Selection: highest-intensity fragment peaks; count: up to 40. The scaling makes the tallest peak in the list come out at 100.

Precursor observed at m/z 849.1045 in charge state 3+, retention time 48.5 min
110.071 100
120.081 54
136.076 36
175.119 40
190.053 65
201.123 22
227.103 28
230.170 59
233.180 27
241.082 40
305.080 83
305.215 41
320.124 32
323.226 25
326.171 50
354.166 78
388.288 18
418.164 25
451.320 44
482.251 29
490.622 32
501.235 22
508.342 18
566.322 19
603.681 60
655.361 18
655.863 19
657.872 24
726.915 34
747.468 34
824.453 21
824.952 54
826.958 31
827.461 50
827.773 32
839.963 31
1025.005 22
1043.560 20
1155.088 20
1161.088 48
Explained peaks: 120.08 imm F, 190.05 b1, 241.08 b2-CH4SO, 305.08 b2, 305.22 cleaved tag, 320.12 FGD internal, 326.17 DLP internal, 354.17 b3-CH4SO, 418.16 b3, 451.32 y1, 501.24 b4-CH4SO, 508.34 y2, 726.92 y11-NH3++, 747.47 y5, 827.77 p-CH4SO+++, 839.96 y13-NH3++
Potential peptides: {"(ac)-M(ox)DLFGDLPEPERSPRPAAGK(tmtpro)": "90%"}
PTMs: acetylation on the N-terminus, oxidation on M1 and a TMTpro tag on K20 | Precursor mass error: -2.0 ppm | Intensity explained: 45% | Protein: Integrin-linked kinase-associated serine/threonine phosphatase 2C (ILKAP, Q9H0C8) | Residues: 1-20 | Taxon: Homo sapiens

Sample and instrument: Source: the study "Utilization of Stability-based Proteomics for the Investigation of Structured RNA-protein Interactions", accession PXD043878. Biological source: Homo sapiens. Conditions of this sample: strain: LNCaP; material: nuclear lysate. Protein cleavage by trypsin. The fragmentation method was HCD, and the measurements were made on Orbitrap Exploris 480.